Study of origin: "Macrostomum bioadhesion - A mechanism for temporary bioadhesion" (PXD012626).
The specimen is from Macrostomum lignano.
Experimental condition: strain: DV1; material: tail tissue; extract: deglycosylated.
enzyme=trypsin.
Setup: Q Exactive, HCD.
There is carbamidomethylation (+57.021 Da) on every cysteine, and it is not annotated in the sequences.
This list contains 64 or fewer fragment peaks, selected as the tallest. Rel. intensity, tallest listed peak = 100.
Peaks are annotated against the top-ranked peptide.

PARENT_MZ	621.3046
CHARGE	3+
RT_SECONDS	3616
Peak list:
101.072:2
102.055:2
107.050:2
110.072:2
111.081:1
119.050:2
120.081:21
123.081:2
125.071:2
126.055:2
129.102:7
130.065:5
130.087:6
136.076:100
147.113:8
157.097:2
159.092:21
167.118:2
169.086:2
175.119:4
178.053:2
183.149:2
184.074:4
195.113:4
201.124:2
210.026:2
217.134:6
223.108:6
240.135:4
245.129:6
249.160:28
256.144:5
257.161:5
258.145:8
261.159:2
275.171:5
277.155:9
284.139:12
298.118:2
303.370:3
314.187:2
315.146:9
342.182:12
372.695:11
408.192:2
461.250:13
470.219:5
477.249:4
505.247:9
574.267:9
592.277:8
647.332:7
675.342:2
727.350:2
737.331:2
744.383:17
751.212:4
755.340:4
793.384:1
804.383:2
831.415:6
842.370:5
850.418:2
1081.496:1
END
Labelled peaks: y1 at 147.113, y2 at 275.171, y3 at 461.250, y4 at 647.332, y5 at 744.383, y5^2 at 372.695, y6 at 831.415, y12^2 at 793.384, b2 at 277.155, y1-H2O at 129.102, y1-NH3 at 130.087, y2-H2O at 257.161, y2-NH3 at 258.145, y5-NH3 at 727.350, b7-H2O at 850.418, a2 at 249.160, int. PP-CO at 167.118, int. PP at 195.113, int. PF-CO at 217.134, int. PF at 245.129, int. PW-CO at 256.144, int. PW at 284.139, int. WQ at 315.146, int. PPF at 342.182, int. PFY at 408.192, int. PWW at 470.219, int. PPFY at 505.247, int. PPFYS at 592.277, int. PPFYSY at 755.340, imm Q at 101.072, imm F at 120.081, imm Y at 136.076, imm W at 159.092
Best match: YLPPFYSYSPWWQK (prob. 99%)
PTMs: none
Calculated monoisotopic mass: 1860.8875 Da
Share of listed intensity explained: 81%
Bonds covered: 7 of 13
Order not fixed by the main ion series: Y1-L2, P3-Y8